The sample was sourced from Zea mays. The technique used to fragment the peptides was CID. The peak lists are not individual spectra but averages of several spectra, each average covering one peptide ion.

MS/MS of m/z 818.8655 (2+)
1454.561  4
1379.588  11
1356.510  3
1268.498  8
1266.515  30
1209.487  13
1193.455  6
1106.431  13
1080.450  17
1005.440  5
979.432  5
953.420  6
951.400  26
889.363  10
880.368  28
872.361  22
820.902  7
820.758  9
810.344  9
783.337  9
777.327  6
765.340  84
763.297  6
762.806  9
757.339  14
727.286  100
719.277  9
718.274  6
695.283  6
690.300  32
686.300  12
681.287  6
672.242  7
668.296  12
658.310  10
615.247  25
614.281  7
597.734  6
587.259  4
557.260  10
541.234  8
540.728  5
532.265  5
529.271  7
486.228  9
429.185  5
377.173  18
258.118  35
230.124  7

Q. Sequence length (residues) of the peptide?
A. The peptide has 14 residues.

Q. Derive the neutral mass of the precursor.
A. First m/z − 1.00728, then × 2: 1635.716 Da.

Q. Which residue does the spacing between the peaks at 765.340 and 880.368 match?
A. The interval measures 115.028 and matches aspartate (D), residue mass 115.027.

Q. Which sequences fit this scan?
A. AWLGEEADPQYSDR
Estimated probability: 0.99

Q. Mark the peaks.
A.
377.173 → y3
668.296 → y5
765.340 → y6
880.368 → y7
951.400 → y8
1080.450 → y9
540.728 → y9 2+
1209.487 → y10
1266.515 → y11
1379.588 → y12
690.300 → y12 2+
783.337 → y13 2+
258.118 → b2
557.260 → b5
686.300 → b6
757.339 → b7
872.361 → b8
681.287 → y12-H2O 2+
230.124 → a2
529.271 → a5
658.310 → a6
810.344 → p-NH3 2+
486.228 → internal WLGE

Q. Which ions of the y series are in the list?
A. y3, y5, y6, y7, y8, y9, y10, y11, y12 and y13.

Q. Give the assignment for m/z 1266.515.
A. The ion y11 accounts for m/z 1266.515: the last 11 residues (GEEADPQYSDR), charge 1+.